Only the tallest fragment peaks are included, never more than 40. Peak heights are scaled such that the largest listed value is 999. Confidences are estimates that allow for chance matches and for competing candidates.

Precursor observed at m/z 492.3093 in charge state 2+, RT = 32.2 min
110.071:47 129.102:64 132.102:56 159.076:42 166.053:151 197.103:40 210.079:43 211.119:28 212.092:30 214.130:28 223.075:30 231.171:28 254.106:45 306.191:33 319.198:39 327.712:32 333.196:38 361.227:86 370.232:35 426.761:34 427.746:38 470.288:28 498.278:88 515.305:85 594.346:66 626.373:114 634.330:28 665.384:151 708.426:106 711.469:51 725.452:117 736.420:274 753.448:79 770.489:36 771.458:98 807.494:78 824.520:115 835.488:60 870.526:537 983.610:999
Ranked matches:
#1 GRLRQAAVL 0.98
Mods: none
Formula: C42H78N16O11
Calculated mass: 982.6036 Da
Mass error: +0.5 ppm
Bond coverage: 4 of 8
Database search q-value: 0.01
From protein: Transmembrane channel-like protein 6 (TMC6, Q7Z403)
Residues: 426-434
Organism: Homo sapiens
Order not fixed by the main ion series: G1-R2, L3-Q5
Interpreted peaks:
- y(1), 132.102
- b(2)-17, 197.103
- b(2), 214.130
- y(2), 231.171
- b(5)^2, 306.191
- b(6)-17^2, 333.196
- b(8)^2, 426.761
- b(5)-17, 594.346
- b(6)-17, 665.384
- a(7), 725.452
- b(7)-17, 736.420
- b(7), 753.448
- y(7), 770.489
- b(8)-17, 835.488
- precursor, 983.610

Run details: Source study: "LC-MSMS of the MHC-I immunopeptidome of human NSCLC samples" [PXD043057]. Sample source (organism): Homo sapiens. Conditions of this sample: material: lung tumor tissue; clinical group: non-small cell lung carcinoma; extract: MHC class I immunoprecipitation (W6/32), eluted peptides. The peptides under study were measured in the absence of a protease digestion step. Mass spectrometer used: orbitrap.